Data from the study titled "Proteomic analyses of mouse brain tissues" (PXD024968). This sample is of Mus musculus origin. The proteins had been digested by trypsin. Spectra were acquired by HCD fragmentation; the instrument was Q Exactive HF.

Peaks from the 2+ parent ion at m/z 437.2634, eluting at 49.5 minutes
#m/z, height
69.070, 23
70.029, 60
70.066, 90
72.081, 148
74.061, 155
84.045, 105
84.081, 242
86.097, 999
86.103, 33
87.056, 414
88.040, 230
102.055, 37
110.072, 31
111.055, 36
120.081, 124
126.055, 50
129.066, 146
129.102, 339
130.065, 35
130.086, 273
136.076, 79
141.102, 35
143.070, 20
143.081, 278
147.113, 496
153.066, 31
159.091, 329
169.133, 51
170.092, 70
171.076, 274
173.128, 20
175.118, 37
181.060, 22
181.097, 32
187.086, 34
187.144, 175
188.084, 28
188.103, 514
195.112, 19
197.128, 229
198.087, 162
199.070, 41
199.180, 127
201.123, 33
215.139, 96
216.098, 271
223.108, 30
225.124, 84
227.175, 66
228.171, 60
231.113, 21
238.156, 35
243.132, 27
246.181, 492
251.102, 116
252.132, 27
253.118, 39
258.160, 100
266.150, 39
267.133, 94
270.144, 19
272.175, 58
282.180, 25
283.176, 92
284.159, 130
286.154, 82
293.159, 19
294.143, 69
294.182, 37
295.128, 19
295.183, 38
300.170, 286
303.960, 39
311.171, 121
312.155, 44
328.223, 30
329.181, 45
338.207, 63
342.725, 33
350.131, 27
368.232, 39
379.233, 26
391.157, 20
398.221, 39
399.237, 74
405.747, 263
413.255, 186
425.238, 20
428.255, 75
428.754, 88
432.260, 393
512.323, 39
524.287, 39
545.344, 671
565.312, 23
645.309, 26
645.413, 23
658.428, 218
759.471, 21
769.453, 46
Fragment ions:
mz,ion
147.113,y1
246.181,y2
432.260,y3
545.344,y4
658.428,y5
759.471,y6
216.098,b2
329.181,b3
129.102,y1-H2O
130.086,y1-NH3
228.171,y2-H2O
198.087,b2-H2O
199.070,b2-NH3
311.171,b3-H2O
312.155,b3-NH3
425.238,b4-NH3
87.056,a1
188.103,a2
428.255,precursor-H2O^2
428.754,precursor-NH3^2
187.144,internal-TI-CO
197.128,internal-TI-H2O
199.180,internal-IL-CO
215.139,internal-TI
227.175,internal-IL
258.160,internal-WV-CO
272.175,internal-LW-CO
286.154,internal-WV
300.170,internal-LW
328.223,internal-TIL
399.237,internal-LWV
413.255,internal-ILW
512.323,internal-ILWV
72.081,V immonium
74.061,T immonium
84.081,K-NH3 immonium
86.097,L/I immonium
159.091,W immonium
Candidates, best first:
  NTILWVK	0.99
Formula: C42H68N10O10 | Explained intensity: 69% | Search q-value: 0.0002 | Species: Mus musculus | Stretches of unproven order: none